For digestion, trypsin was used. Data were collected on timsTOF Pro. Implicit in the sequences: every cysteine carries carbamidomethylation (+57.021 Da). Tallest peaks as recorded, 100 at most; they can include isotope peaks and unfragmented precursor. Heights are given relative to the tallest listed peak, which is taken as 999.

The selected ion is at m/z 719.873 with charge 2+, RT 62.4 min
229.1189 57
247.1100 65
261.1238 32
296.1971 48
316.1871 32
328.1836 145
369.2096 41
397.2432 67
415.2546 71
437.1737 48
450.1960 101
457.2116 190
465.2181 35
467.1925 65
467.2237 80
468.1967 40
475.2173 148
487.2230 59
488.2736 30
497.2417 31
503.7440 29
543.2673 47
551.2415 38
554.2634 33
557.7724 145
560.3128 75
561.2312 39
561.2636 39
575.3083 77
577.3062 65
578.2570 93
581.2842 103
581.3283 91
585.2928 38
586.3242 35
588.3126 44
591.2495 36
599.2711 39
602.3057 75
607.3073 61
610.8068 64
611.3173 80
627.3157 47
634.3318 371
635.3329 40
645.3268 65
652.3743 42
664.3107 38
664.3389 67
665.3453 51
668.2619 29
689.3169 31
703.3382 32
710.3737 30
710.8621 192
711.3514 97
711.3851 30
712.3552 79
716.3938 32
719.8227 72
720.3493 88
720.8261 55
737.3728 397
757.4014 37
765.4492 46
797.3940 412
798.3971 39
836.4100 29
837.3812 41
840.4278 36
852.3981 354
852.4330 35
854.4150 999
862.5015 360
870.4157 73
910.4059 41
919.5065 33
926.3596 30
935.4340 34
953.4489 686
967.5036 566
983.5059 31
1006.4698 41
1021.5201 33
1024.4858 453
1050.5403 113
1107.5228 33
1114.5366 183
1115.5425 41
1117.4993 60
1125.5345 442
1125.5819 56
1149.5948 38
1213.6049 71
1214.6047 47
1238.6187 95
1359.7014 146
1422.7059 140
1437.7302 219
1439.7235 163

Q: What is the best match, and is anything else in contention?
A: VTLTATDGVCVFR (prob. 99%)

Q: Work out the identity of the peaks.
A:
- 296.1971: b3-H2O+
- 316.1871: TLT internal
- 397.2432: b4-H2O+
- 415.2546: b4+
- 503.7440: y9-H2O++
- 554.2634: y10-H2O++
- 581.2842: y4+
- 610.8068: y11-H2O++
- 710.8621: precursor-H2O++
- 711.3514: precursor-NH3++
- 737.3728: y6+
- 852.3981: y7+
- 935.4340: y8-H2O+
- 953.4489: y8+
- 1006.4698: y9-H2O+
- 1024.4858: y9+
- 1107.5228: y10-H2O+
- 1125.5345: y10+
- 1238.6187: y11+

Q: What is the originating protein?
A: Complement system-related protein C5-1 (A0A5Q2U831, Cyprinus carpio), residues 867 to 879; the same sequence is also encoded elsewhere (other genes: 7).